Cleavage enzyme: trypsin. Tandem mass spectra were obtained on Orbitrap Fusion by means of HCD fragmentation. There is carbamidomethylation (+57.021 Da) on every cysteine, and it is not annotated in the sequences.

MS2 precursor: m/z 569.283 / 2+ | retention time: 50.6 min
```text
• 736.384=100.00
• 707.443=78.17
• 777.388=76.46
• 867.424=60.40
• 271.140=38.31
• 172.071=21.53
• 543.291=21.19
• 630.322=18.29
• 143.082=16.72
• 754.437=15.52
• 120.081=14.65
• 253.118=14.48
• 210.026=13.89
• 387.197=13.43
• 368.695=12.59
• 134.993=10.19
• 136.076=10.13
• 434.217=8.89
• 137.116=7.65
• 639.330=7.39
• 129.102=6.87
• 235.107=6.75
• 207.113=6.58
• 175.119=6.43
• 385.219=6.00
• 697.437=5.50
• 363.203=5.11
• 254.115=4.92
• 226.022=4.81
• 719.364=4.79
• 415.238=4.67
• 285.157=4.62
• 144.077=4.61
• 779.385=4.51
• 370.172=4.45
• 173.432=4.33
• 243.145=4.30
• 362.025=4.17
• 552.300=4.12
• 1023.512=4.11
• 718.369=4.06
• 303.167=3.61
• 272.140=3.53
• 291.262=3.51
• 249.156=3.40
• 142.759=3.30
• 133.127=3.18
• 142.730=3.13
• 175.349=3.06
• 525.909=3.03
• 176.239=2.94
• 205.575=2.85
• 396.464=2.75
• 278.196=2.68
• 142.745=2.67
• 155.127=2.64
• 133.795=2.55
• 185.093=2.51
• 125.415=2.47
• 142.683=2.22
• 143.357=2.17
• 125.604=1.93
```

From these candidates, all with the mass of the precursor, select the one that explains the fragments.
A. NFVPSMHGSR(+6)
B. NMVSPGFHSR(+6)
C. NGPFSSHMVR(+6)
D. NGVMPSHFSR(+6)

Choice D, NGVMPSHFSR(+6). b and y ions matched to peaks: 2 for A, 2 for B, 2 for C and 10 for D.

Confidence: 0.99
Peak labels: 415.238 [y3+]; 552.300 [y4+]; 639.330 [y5+]; 736.384 [y6+]; 368.695 [y6++]; 867.424 [y7+]; 434.217 [y7++]; 1023.512 [y9+]; 172.071 [b2+]; 271.140 [b3+]; 718.369 [y6-H2O+]; 719.364 [y6-NH3+]; 254.115 [b3-NH3+]; 144.077 [a2+]; 243.145 [a3+]; 185.093 [internal PS]; 207.113 [internal FS-CO]; 235.107 [internal FS]; 120.081 [imm. F]